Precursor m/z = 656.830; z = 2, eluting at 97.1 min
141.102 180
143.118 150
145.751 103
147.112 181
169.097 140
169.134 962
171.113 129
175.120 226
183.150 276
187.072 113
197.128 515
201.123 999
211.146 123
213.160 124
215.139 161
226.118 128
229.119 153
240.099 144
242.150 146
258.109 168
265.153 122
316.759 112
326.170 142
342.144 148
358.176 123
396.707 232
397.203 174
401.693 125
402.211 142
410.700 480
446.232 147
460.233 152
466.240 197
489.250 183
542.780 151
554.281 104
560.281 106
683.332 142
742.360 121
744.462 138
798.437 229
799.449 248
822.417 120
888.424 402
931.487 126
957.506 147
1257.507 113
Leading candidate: DIPVEQAASHVF
Reliability: very high
Elemental formula: C59H89N15O19
Theoretical neutral mass: 1311.6459 Da
Cleavages seen: 8 of 11
From protein: Probable 2-keto-4-pentenoate hydratase / 2-oxohepta-3-ene-1,7-dioic acid hydratase (Catechol pathway) oxidoreductase protein (Rmet_0279, Q1LRR1)
Organism: Cupriavidus metallidurans
Order not shown by the fragments: D1-I2, Q6-A7, V11-F12
Fragment annotation: 201.12 -> a2 | 229.12 -> b2 | 265.15 -> y2 | 326.17 -> b3 | 402.21 -> y3 | 489.25 -> y4 | 542.78 -> y10^2+ | 554.28 -> b5 | 560.28 -> y5 | 742.36 -> y7-NH3 | 888.42 -> y8

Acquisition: Sampled organism(s): Cupriavidus metallidurans CH34. Recorded for this sample: medium: Tris-buffered mineral salt medium with sodium gluconate. The digesting enzyme was trypsin. Run on Orbitrap Exploris 480, fragmented with HCD.